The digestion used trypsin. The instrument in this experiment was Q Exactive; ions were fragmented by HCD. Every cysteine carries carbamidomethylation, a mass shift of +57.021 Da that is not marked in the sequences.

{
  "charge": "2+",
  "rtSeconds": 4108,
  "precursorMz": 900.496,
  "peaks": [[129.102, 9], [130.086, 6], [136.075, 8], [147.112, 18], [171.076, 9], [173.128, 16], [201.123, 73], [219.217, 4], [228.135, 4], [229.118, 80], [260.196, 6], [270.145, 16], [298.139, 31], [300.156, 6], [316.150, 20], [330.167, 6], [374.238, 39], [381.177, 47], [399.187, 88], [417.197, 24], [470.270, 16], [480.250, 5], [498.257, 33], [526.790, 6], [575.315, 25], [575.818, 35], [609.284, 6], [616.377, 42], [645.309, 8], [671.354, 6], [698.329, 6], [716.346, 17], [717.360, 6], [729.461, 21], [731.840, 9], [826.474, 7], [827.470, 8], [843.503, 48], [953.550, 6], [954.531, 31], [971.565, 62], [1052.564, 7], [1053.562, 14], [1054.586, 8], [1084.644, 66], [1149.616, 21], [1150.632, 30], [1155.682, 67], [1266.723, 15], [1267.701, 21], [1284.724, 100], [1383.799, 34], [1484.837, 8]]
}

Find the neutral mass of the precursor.
Applying (m/z − 1.00728) × 2 yields 1798.977 Da.

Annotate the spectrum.
- 147.112: y1 +K
- 260.196: y2 +L
- 374.238: y3 +N
- 616.377: y4 +K[GG]
- 729.461: y5 +L
- 843.503: y6 +N
- 971.565: y7 +Q
- 1084.644: y8 +L
- 1155.682: y9 +A
- 1284.724: y10 +E
- 1383.799: y11 +V
- 1484.837: y12 +T
- 229.118: b2 +DL
- 316.150: b3 +S
- 417.197: b4 +T
- 645.309: b6 +VE
- 716.346: b7 +A
- 129.102: y1-H2O
- 130.086: y1-NH3
- 826.474: y6-NH3
- 954.531: y7-NH3
- 1266.723: y10-H2O
- 1267.701: y10-NH3
- 298.139: b3-H2O
- 399.187: b4-H2O
- 498.257: b5-H2O
- 698.329: b7-H2O
- 201.123: a2
- 228.135: int(NL)
- 300.156: int(VEA)
- 330.167: int(TVE)
- 470.270: int(NLK[GG])

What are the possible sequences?
  DLSTVEALQNLK[GG]NLK, 99%

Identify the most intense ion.
m/z 1284.724 is labelled y10, which refers to the last 10 residues (EALQNLKNLK), charge 1+.

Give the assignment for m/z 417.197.
The annotation at m/z 417.197 is b4, which stands for the first 4 residues (DLST), charge 1+.

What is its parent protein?
Acidic leucine-rich nuclear phosphoprotein 32 family member E (Anp32e, P97822), residues 102 to 116.

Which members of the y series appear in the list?
y1, y2, y3, y4, y5, y6, y7, y8, y9, y10, y11 and y12.